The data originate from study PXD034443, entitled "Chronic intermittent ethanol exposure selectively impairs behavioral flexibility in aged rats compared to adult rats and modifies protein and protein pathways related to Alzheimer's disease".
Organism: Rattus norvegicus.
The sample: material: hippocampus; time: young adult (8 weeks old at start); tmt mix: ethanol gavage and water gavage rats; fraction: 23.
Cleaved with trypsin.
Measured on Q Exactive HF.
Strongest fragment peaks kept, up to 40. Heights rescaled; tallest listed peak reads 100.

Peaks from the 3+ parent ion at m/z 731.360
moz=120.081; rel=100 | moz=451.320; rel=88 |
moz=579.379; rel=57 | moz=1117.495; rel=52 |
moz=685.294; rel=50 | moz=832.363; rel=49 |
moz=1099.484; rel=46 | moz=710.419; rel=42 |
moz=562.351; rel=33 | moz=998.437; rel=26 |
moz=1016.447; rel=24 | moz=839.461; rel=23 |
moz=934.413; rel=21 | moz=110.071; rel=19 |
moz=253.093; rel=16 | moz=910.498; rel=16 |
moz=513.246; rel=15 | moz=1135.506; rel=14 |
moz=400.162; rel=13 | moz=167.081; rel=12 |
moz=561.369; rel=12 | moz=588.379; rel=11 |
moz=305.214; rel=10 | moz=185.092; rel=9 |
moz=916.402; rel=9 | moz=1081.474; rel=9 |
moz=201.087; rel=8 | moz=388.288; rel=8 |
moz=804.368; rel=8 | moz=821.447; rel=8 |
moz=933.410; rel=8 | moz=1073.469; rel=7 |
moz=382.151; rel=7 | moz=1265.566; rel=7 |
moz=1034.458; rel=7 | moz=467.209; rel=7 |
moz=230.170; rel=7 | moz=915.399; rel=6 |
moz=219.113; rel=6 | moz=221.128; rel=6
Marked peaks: 451.32 (y(1)) | 579.38 (y(2)) | 710.42 (y(3)) | 839.46 (y(4)) | 910.50 (y(5)) | 253.09 (b(2)) | 400.16 (b(3)) | 513.25 (b(4)) | 685.29 (b(6)) | 832.36 (b(7)) | 933.41 (b(8)) | 467.21 (b(8)++) | 1034.46 (b(9)) | 1135.51 (b(10)) | 561.37 (y(2)-H2O) | 562.35 (y(2)-NH3) | 821.45 (y(4)-H2O) | 382.15 (b(3)-H2O) | 915.40 (b(8)-H2O) | 1016.45 (b(9)-H2O) | 1117.50 (b(10)-H2O) | 804.37 (a(7)) | 201.09 (int. AE) | 219.11 (int. FA) | 110.07 (imm(H)) | 120.08 (imm(F)) | 305.21 (cleaved tag)
First choice: HDFIGDFTTTFAEMQK(+304.21)
Confidence: high
Alternatives: none
Modifications: a TMTpro tag on K16
Chemical formula: C93[13C]7H147N21[15N]2O30S
Calculated mass: 2191.0580 Da
Bond coverage: 13 of 15
Protein: Copine-7 (Cpne7, H1UBN0)